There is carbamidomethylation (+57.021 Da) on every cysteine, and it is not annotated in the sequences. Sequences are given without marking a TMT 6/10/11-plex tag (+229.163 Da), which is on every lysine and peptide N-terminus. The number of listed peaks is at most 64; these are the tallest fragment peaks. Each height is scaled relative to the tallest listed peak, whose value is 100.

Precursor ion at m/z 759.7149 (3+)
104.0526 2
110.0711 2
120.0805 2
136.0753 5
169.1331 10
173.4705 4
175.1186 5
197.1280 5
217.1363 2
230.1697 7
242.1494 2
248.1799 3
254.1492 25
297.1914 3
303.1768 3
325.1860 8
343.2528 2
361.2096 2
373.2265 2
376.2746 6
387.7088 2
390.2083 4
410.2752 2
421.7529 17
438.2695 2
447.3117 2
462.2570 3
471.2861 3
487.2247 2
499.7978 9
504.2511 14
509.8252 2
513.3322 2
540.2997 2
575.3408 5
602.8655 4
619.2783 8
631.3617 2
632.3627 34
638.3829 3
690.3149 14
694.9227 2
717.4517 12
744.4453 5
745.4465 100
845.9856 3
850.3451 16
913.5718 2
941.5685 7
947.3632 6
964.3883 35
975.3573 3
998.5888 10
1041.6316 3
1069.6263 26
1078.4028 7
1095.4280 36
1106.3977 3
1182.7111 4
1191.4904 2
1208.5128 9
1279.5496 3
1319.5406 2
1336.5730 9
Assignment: MTLGLPVGAIMNCADNSGAR
Reliability: very high, 99%
Could also be: n/a
Chemical formula: C91[13C]4H162N27[15N]O30S3
Calculated mass: 2276.1278 Da
Error: -2.2 ppm
Share of listed intensity explained: 82%
Cleavages seen: 17 of 19
Protein match: 60S ribosomal protein l23-like protein (CTHT_0074440, G0SI44)
Organism: Chaetomium thermophilum
Measured neutral mass: 2276.123 Da
Residues whose order the peaks leave open: P6-V7, G18-A19
Assigned peaks: y1 = 175.1186, y3 = 303.1768, y4 = 390.2083, y5 = 504.2511, y6 = 619.2783, y7 = 690.3149, y8 = 850.3451, y9 = 964.3883, y10 = 1095.4280, y11 = 1208.5128, y12 = 1279.5496, y13 = 1336.5730, b1 = 361.2096, b2 = 462.2570, b3 = 575.3408, b4 = 632.3627, b5 = 745.4465, b7 = 941.5685, b8 = 998.5888, b9 = 1069.6263, b10 = 1182.7111, y5-NH3 = 487.2247, y9-NH3 = 947.3632, y10-NH3 = 1078.4028, y11-NH3 = 1191.4904, y13-NH3 = 1319.5406, a5 = 717.4517, a7 = 913.5718, a9 = 1041.6316, internal-PV-CO = 169.1331, internal-PV = 197.1280, internal-GAI = 242.1494, internal-PVG = 254.1492, internal-PVGA = 325.1860, internal-PVGAI = 438.2695, M immonium = 104.0526, whole tag = 230.1697

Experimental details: The origin of the sample is Thermochaetoides thermophila. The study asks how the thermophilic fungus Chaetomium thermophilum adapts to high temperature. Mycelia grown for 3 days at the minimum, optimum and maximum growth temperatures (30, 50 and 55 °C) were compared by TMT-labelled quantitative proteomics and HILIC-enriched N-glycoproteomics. Conditions of this sample: strain: CGMCC 3.17990; material: mycelium; medium: CCM medium; time: 3 days growth; temperature: 30, 50 and 55 °C mixed in one TMT set; fraction: 6. Proteins were subjected to digestion with trypsin. Instrument used: Q Exactive Plus. Fragmentation used: HCD.